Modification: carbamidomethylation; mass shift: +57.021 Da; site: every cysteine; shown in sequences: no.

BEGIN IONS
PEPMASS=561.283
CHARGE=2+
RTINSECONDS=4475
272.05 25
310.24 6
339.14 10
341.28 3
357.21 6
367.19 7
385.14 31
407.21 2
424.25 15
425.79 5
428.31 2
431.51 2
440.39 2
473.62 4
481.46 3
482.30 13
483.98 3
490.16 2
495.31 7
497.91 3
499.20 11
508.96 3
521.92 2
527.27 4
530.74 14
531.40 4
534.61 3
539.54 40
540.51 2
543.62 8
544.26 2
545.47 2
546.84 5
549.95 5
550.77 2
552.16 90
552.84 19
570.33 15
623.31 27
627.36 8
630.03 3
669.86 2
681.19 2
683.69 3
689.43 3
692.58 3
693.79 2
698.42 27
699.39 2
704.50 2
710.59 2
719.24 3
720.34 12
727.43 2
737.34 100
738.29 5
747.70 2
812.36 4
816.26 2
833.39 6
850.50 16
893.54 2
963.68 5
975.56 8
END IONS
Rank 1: [+43.0058]-DLINAGANYK (prob. 85%)
Calculated mass: 1120.5513 Da
Intensity explained: 57%
Protein match: Putative cysteine protease YraA (yraA, O06006)
Position in protein: 129-138
Assigned peaks: 310.24 y2, 424.25 y3, 495.31 y4, 623.31 y6, 737.34 y7, 850.50 y8, 425.79 y8(2+), 963.68 y9, 272.05 b2, 385.14 b3, 499.20 b4, 570.33 b5, 627.36 b6, 698.42 b7, 812.36 b8, 975.56 b9, 720.34 y7-NH3, 833.39 y8-NH3, 367.19 b3-H2O, 482.30 b4-NH3, 357.21 a3, 699.39 b7 13C, 738.29 y7 13C

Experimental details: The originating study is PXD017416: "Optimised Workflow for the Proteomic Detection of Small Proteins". The sample was obtained from Bacillus subtilis subsp. subtilis str. 168. Sample conditions: strain: 168 trp+; material: cells; extract: Lys-C digest; method: LTQ Orbitrap Elite, CID. Fragmentation mode: CID. Fragment masses are of low resolution, good to about 0.5 m/z.